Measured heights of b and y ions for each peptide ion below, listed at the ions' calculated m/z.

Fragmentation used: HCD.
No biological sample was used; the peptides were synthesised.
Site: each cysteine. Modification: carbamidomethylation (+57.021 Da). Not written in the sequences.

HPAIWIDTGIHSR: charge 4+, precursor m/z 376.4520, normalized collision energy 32
175.1190 296 y1+
200.1086 350 y3++
210.1237 20 b4++
235.1190 718 b2+
256.6506 83 y4++
262.1510 423 y2+
285.1613 268 y5++
300.1629 18 y8+++
303.1634 56 b5++
306.1561 526 b3+
335.6852 422 y6++
393.1987 350 y7++
399.2099 999 y3+
419.2401 644 b4+
449.7407 45 y8++
496.2534 37 b9++
512.2939 195 y4+
569.3154 728 y5+
605.3195 278 b5+
670.3631 415 y6+
785.3900 454 y7+
898.4741 42 y8+

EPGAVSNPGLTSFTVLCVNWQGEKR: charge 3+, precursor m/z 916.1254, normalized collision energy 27
175.1190 53 y1+
303.2139 62 y2+
588.7826 51 y9++
862.4329 43 y14++
917.4588 90 y7+
1046.5359 999 y18++
1103.5574 181 y19++
1147.0734 627 y20++
1176.5579 130 y9+
1196.6075 111 y21++
1260.6368 71 y23++
1289.6420 124 y10+
1489.7581 102 y12+

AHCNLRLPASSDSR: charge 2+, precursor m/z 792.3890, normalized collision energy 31
175.1190 66 y1+
209.1033 123 b2+
262.1510 999 y2+
369.1339 26 b3+
483.1769 25 b4+
560.7877 13 b10++
596.2609 33 b5+
661.8171 26 b12++
688.3410 27 y12++
719.3318 97 y7+
752.3621 52 b6+
832.4159 54 y8+
865.4461 38 b7+
1033.5360 21 b9+
1322.6270 651 b12+
1409.6591 20 b13+